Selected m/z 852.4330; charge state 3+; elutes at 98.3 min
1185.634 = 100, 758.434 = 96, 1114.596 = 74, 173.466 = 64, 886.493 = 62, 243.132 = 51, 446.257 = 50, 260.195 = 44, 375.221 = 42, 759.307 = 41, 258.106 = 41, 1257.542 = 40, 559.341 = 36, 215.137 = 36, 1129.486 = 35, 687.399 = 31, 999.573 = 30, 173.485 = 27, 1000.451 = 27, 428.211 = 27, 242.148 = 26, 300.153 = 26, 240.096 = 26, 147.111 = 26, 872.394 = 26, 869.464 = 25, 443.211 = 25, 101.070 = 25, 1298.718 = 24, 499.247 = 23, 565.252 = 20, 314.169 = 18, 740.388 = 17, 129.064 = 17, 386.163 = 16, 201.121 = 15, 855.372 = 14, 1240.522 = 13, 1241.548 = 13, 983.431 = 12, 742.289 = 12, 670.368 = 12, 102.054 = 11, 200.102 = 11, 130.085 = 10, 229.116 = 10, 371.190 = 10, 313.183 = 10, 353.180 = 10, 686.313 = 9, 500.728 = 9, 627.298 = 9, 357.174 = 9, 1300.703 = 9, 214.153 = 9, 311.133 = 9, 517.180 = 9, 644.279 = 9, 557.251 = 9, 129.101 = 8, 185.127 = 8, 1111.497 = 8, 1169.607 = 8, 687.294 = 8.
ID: LEAESNDLQEQIADLQAQIADLK
Reliability: 99%
Elemental formula: C108H179N29O42; Calculated mass: 2554.2762 Da; Precursor error: +0.4 ppm; Backbone bonds with an ion: 20 of 22; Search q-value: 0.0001; Protein match: Myosin-11-like isoform X1 (ROHU_015601, A0A498NNZ3); Taxon: Labeo rohita; Observed mass: 2554.277 Da; Order not shown by the fragments: L1-E2, S5-N6
Annotated peaks:
1185.634 = 100 "y11", 758.434 = 96 "y7", 1114.596 = 74 "y10", 173.466 = 64 "?", 886.493 = 62 "y8", 243.132 = 51 "b2", 446.257 = 50 "y4", 260.195 = 44 "y2", 375.221 = 42 "y3", 759.307 = 41 "b7", 258.106 = 41 "internal QE", 1257.542 = 40 "b11", 559.341 = 36 "y5", 215.137 = 36 "a2", 1129.486 = 35 "b10", 687.399 = 31 "y6", 999.573 = 30 "y9", 173.485 = 27 "?", 1000.451 = 27 "b9", 428.211 = 27 "internal QIAD", 242.148 = 26 "internal LQ", 300.153 = 26 "internal IAD", 240.096 = 26 "internal QE-H2O", 147.111 = 26 "y1", 872.394 = 26 "b8", 869.464 = 25 "y8-NH3", 443.211 = 25 "b4", 101.070 = 25 "Imm-Q", 1298.718 = 24 "y12", 499.247 = 23 "internal LQEQ", 565.252 = 20 "?", 314.169 = 18 "b3", 740.388 = 17 "?", 129.064 = 17 "?", 386.163 = 16 "internal QEQ", 201.121 = 15 "internal DL-CO", 855.372 = 14 "b8-NH3", 1240.522 = 13 "b11-NH3", 1241.548 = 13 "?", 983.431 = 12 "b9-NH3", 742.289 = 12 "b7-NH3", 670.368 = 12 "y6-NH3", 102.054 = 11 "Imm-E", 200.102 = 11 "internal QA", 130.085 = 10 "y1-NH3", 229.116 = 10 "internal DL", 371.190 = 10 "internal LQE", 313.183 = 10 "internal QIA", 353.180 = 10 "internal LQE-H2O", 686.313 = 9 "?", 500.728 = 9 "?", 627.298 = 9 "?", 357.174 = 9 "internal DLQ", 1300.703 = 9 "?", 214.153 = 9 "internal LQ-CO", 311.133 = 9 "?", 517.180 = 9 "?", 644.279 = 9 "b6", 557.251 = 9 "?", 129.101 = 8 "y1-H2O", 185.127 = 8 "internal IA", 1111.497 = 8 "?", 1169.607 = 8 "?", 687.294 = 8 "?".

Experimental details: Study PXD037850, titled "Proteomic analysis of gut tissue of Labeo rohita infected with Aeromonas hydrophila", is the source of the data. Species sampled: Labeo rohita. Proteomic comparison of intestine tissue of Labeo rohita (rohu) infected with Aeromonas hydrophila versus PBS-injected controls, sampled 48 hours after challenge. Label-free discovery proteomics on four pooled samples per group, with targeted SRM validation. Sample details: material: intestine tissue; treatment: vehicle (PBS injection); time: 48 hours post infection. The protein sample was treated with trypsin for digestion. Fragmentation: HCD; instrument: Orbitrap Fusion.